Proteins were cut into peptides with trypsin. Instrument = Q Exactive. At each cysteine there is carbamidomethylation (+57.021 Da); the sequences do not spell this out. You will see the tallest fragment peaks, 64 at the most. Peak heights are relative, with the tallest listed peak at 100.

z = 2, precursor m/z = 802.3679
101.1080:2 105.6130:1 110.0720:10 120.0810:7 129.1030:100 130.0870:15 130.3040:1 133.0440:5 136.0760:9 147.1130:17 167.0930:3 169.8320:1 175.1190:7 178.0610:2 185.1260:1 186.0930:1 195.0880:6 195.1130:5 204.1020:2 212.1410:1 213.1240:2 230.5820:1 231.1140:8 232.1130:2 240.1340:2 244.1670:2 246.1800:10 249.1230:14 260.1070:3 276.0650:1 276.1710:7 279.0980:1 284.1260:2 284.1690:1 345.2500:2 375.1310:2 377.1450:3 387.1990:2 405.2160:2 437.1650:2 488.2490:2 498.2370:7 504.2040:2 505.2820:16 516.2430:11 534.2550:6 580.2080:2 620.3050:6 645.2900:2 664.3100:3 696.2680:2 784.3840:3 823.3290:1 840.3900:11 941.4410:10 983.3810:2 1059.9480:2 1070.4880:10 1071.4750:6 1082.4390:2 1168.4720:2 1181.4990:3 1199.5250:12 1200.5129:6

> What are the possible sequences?
1. EFKEETGYDCVVK (prob. 0.99)

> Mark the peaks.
{"147.1130": "y1", "246.1800": "y2", "345.2500": "y3", "505.2820": "y4", "620.3050": "y5", "840.3900": "y7", "941.4410": "y8", "1070.4880": "y9", "1199.5250": "y10", "664.3100": "y11++", "405.2160": "b3", "534.2550": "b4", "129.1030": "y1-H2O", "130.0870": "y1-NH3", "488.2490": "y4-NH3", "1181.4990": "y10-H2O", "387.1990": "b3-H2O", "516.2430": "b4-H2O", "645.2900": "b5-H2O", "1082.4390": "b9-NH3", "249.1230": "a2", "232.1130": "int CV-CO", "260.1070": "int CV", "276.0650": "int DC", "276.1710": "int FK", "279.0980": "int YD", "375.1310": "int DCV", "437.1650": "int TGYD", "101.1080": "imm(K)", "120.0810": "imm(F)", "133.0440": "imm(C(cam))", "136.0760": "imm(Y)"}

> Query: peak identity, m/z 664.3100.
Ion: y11++. m/z: 664.3100. Corresponds to the last 11 residues (KEETGYDCVVK), charge 2+.